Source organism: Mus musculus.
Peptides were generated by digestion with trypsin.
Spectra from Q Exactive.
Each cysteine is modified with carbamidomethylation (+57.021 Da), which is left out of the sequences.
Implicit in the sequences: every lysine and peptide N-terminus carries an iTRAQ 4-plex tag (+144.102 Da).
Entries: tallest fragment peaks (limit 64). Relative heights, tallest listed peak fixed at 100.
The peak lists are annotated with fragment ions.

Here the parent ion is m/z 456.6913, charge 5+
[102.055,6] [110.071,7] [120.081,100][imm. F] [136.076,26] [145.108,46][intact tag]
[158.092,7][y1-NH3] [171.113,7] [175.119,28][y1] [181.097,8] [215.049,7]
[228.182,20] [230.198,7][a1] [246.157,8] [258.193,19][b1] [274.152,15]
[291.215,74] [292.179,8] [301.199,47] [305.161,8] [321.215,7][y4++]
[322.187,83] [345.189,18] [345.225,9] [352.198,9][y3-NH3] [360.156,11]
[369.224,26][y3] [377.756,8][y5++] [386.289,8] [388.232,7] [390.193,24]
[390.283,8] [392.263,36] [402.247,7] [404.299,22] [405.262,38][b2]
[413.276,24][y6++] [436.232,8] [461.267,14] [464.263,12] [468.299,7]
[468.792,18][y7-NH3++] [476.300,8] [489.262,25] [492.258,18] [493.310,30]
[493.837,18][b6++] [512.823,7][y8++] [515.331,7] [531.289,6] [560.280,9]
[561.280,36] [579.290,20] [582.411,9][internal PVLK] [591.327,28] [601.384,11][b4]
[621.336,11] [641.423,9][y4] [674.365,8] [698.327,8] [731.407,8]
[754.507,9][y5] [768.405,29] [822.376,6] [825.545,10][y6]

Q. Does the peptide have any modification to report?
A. No.

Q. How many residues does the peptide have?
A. Number of residues: 17.

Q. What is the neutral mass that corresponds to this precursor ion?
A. Taking the proton mass 1.00728 off the m/z and then multiplying by 5 gives 2278.420 Da.

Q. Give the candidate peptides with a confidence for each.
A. LFPVLKPTAAQALKPPR (prob. 0.99)

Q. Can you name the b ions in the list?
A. b1, b2, b4 and b6.